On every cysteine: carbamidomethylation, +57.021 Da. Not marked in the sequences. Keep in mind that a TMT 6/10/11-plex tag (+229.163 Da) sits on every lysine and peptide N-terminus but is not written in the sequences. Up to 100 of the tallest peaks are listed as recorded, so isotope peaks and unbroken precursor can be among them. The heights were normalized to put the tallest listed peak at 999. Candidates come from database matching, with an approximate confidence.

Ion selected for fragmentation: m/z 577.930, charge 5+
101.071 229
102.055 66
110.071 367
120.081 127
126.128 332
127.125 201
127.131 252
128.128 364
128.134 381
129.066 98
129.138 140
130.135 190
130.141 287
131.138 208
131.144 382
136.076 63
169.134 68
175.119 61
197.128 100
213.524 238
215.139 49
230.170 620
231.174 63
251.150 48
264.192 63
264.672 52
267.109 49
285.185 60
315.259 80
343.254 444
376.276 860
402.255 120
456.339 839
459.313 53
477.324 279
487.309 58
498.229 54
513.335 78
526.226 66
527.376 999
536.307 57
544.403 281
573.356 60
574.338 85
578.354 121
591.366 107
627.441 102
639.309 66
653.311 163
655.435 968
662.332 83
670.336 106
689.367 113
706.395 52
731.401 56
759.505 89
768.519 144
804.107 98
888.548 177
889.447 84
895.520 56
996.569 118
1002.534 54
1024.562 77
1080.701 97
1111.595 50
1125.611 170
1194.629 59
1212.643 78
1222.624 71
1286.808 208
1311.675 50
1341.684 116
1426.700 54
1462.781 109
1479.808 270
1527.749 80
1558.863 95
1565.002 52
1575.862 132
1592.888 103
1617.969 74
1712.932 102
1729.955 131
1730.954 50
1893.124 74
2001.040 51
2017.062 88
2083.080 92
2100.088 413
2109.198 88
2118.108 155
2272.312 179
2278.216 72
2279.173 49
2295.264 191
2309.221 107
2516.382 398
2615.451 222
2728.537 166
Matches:
1. ILAQITGTEHLKESEADNTK: 99%
Chemical formula: C117[13C]12H216N29[15N]3O41; Explained intensity: 69%; Bonds covered: 15 of 19; Species: Homo sapiens; Precursor neutral mass: 2884.614 Da; Order taken from the database: G7-E9, K12-E13, S14-E15
Labelled peaks: 101.071 -> imm Q, 102.055 -> imm E, 110.071 -> imm H, 126.128 -> tag reporter, 127.125 -> tag reporter, 127.131 -> tag reporter, 128.128 -> tag reporter, 128.134 -> tag reporter, 129.138 -> tag reporter, 130.135 -> tag reporter, 130.141 -> tag reporter, 131.138 -> tag reporter, 131.144 -> tag reporter, 197.128 -> internal IT-H2O, 215.139 -> internal IT, 230.170 -> intact tag, 231.174 -> intact tag M+1, 251.150 -> internal HL, 267.109 -> internal EH, 315.259 -> a1, 343.254 -> b1, 376.276 -> y1, 456.339 -> b2, 459.313 -> y2-H2O, 477.324 -> y2, 487.309 -> internal KE, 527.376 -> b3, 573.356 -> y3-H2O, 574.338 -> internal KES, 591.366 -> y3, 627.441 -> a4, 655.435 -> b4, 689.367 -> y4-NH3, 706.395 -> y4, 731.401 -> y9-H2O^2, 768.519 -> b5, 889.447 -> y6-NH3, 1462.781 -> y9-NH3, 1479.808 -> y9, 1575.862 -> y10-NH3, 1592.888 -> y10, 1712.932 -> y11-NH3, 1729.955 -> y11, 1730.954 -> y11 M+1, 1893.124 -> b13, 2017.062 -> y14, 2100.088 -> y15-H2O, 2109.198 -> b15, 2118.108 -> y15, 2278.216 -> b17-NH3, 2295.264 -> b17

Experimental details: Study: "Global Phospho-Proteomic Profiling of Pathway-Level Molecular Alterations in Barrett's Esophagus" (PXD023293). Sample origin: Homo sapiens. Sample details: material: esophageal biopsy; multiplexed: Barrett's esophagus, paired adjacent normal and non-Barrett's control biopsies. The protease here was trypsin. Mass spectrometer used: Q Exactive HF-X. Where isotope peaks gave a fragment's charge, it was converted to its singly charged m/z.